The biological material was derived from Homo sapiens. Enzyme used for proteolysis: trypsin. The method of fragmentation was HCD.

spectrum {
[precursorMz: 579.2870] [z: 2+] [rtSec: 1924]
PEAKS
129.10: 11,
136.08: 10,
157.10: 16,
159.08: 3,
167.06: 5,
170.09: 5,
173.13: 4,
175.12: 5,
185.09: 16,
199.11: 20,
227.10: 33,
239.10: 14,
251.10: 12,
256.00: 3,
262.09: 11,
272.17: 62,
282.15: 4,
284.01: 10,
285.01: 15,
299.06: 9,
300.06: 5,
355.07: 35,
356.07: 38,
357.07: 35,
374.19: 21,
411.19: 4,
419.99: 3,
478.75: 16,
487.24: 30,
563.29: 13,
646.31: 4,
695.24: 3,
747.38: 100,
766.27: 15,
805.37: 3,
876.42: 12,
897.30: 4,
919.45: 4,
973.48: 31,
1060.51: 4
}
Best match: PSPEPSPFGSR (99%)
PTMs: none
Elemental formula: C51H76N14O17
Calculated mass: 1156.5513 Da
Mass error: +7.0 ppm
Explained intensity: 39%
Bonds covered: 6 of 10
Observed mass: 1156.559 Da
Assigned peaks: a2 (157.10); y1 (175.12); b2 (185.09); y5++ (282.15); y7++ (374.19); b4 (411.19); y9++ (487.24); y5 (563.29); y7 (747.38); y8 (876.42); y9 (973.48); y10 (1060.51)